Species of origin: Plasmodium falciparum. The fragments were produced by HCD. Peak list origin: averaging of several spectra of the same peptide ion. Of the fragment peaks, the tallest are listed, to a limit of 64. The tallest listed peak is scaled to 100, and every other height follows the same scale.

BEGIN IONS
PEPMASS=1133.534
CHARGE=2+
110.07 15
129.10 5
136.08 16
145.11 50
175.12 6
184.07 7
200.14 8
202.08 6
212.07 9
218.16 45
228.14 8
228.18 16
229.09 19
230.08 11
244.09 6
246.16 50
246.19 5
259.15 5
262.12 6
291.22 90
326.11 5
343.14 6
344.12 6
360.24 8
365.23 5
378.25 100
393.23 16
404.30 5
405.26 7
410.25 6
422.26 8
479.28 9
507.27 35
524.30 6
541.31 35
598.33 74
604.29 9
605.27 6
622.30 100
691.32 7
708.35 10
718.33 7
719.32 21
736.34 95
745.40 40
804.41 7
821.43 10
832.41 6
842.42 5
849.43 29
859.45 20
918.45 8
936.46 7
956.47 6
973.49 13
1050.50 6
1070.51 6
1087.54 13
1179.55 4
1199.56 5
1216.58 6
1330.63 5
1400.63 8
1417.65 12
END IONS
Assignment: (itraq4)-TFNDNISNENNNFGYSK(itraq4) [very high]
Modifications: an iTRAQ 4-plex tag on the N-terminus and an iTRAQ 4-plex tag on K17 | Elemental formula: C92[13C]6H144N26[15N]2O34 | Theoretical neutral mass: 2265.0542 Da | Share of listed intensity explained: 90% | Order not fixed by the main ion series: none
Fragment annotation: 136.08 is Imm-Y; 145.11 is cleaved tag; 184.07 is internal SN-H2O; 200.14 is internal NI-CO; 202.08 is internal SN; 218.16 is a1; 228.14 is internal NI; 229.09 is internal NN; 230.08 is internal ND; 244.09 is internal NE; 246.16 is b1; 262.12 is internal FN; 291.22 is y1; 343.14 is internal NNN; 344.12 is internal NDN; 360.24 is y2-H2O; 365.23 is a2; 378.25 is y2; 393.23 is b2; 479.28 is a3; 507.27 is b3; 541.31 is y3; 598.33 is y4; 604.29 is b4-H2O; 605.27 is b4-NH3; 622.30 is b4; 708.35 is a5; 718.33 is b5-H2O; 719.32 is b5-NH3; 736.34 is b5; 745.40 is y5; 821.43 is a6; 832.41 is b6-NH3; 842.42 is y6-NH3; 849.43 is b6; 859.45 is y6; 918.45 is b7-H2O; 936.46 is b7; 956.47 is y7-NH3; 973.49 is y7; 1050.50 is b8; 1070.51 is y8-NH3; 1087.54 is y8; 1179.55 is b9; 1199.56 is y9-NH3; 1216.58 is y9; 1330.63 is y10; 1400.63 is y11-NH3; 1417.65 is y11